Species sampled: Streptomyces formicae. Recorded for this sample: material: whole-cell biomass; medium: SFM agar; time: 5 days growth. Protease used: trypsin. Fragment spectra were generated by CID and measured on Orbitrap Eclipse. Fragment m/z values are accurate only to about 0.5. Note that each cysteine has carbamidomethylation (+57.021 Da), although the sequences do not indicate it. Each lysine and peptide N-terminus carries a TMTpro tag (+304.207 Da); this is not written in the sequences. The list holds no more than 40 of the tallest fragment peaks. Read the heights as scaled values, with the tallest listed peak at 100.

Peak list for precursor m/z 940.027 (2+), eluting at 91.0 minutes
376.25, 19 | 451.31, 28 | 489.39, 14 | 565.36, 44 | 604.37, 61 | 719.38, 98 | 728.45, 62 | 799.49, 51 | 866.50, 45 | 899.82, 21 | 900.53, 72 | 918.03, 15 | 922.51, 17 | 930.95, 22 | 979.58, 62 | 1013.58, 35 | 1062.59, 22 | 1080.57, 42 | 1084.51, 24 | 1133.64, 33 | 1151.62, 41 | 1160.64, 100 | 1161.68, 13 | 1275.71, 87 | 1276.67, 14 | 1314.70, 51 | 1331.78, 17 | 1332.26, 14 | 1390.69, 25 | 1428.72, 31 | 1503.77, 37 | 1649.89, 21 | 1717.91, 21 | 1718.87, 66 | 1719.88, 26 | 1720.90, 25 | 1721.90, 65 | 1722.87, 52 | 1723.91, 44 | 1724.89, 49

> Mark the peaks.
376.25: b1 | 451.31: y1 | 489.39: b2 | 565.36: y2 | 604.37: b3 | 719.38: b4 | 728.45: y3 | 799.49: y4 | 866.50: b5 | 900.53: y5 | 930.95: precursor-18(2+) | 979.58: b6 | 1013.58: y6 | 1062.59: b7-18 | 1080.57: b7 | 1133.64: b8-18 | 1151.62: b8 | 1160.64: y7 | 1161.68: y7 13C | 1275.71: y8 | 1276.67: y8 13C | 1314.70: b9 | 1390.69: y9 | 1428.72: b10 | 1503.77: y10

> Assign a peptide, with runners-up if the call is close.
- ALDDFLTAYNK | 99%

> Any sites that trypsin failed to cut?
Zero.

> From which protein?
DUF8094 domain-containing protein (KY5_2277, A0A291Q727), residues 51 to 61.

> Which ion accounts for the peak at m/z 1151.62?
The ion at m/z 1151.62 is b8, corresponding to the first 8 residues (ALDDFLTA), charge 1+.